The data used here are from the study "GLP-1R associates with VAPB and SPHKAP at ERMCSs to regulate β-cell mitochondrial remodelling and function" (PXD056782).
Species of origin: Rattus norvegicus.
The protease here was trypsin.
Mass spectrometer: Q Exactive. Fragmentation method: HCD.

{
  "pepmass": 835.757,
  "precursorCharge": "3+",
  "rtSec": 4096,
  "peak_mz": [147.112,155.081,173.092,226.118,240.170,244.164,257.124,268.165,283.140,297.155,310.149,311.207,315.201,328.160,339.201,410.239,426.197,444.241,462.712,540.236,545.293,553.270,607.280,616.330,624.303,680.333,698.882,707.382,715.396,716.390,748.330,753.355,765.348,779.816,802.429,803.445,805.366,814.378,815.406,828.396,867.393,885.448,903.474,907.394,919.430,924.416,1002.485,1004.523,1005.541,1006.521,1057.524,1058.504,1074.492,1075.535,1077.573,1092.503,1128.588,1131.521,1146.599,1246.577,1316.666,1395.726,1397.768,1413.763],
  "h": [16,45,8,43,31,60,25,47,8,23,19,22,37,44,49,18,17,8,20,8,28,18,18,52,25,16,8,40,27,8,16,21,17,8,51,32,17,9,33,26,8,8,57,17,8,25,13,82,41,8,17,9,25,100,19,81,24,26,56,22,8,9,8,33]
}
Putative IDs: {"QGAAPQAENGPAPGLAATTSVATEAPK": "secure, 99%"}
PTMs: none
Chemical formula: C106H173N31O39
Theoretical neutral mass: 2504.2507 Da
Backbone bonds with an ion: 20 of 26
Taxon: Rattus norvegicus
Residues whose order the peaks leave open: Q1-A3, P5-Q6, P11-A12, P13-G14
Peak labels: 1004.52 y10 | 1092.50 b12 | 244.16 y2 | 903.47 y9 | 1146.60 y12 | 616.33 y6 | 802.43 y8 | 339.20 APGL internal | 268.17 PGL internal | 155.08 GP internal | 328.16 b4 | 226.12 PQ internal | 707.38 y15^2 | 315.20 y3 | 1413.76 y15 | 545.29 y5 | 715.40 y7 | 624.30 b7 | 924.42 b10 | 1074.49 b12-18 | 257.12 b3 | 1128.59 y12-18 | 297.16 APQ internal | 1246.58 b14 | 753.36 b8 | 310.15 b4-18 | 553.27 b6 | 410.24 PGLAA internal | 607.28 b7-17 | 907.39 b10-17 | 426.20 PQAE internal | 147.11 y1 | 173.09 AT internal | 444.24 y4 | 867.39 b9 | 540.24 PQAEN internal